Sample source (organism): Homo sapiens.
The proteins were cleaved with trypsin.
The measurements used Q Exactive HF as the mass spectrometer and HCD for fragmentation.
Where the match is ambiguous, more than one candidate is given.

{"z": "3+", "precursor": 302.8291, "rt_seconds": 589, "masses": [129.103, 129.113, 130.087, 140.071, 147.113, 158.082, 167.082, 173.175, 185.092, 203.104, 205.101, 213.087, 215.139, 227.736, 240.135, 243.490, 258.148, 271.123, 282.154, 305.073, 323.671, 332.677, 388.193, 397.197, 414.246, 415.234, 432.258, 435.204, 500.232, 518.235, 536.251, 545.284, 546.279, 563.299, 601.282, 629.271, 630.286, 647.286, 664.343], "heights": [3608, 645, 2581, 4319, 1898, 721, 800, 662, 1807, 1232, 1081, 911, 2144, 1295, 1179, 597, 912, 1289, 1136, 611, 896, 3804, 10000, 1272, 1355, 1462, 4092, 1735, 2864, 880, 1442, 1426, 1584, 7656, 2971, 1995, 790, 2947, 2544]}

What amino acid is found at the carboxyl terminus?
The residue is lysine (K).

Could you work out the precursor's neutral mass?
Taking the proton mass 1.00728 off the m/z and then multiplying by 3 gives 905.465 Da.

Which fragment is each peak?
y1 = 147.113 | y3 = 432.258 | y4 = 563.299 | y4++ = 282.154 | y5 = 664.343 | y5++ = 332.677 | y6++ = 397.197 | y1-H2O = 129.103 | y1-NH3 = 130.087 | y2-H2O = 258.148 | y3-H2O = 414.246 | y3-NH3 = 415.234 | y4-H2O = 545.284 | y4-NH3 = 546.279 | y5-H2O++ = 323.671 | y6-H2O++ = 388.193 | a2 = 215.139 | imm R = 129.113

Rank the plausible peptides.
IETMREK
Estimated probability: 0.99

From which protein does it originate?
Albumin (ALB, P02769, Bos taurus), residues 205 to 211.

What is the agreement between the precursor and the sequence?
The expected m/z is 302.8286, making the error +1.6 ppm.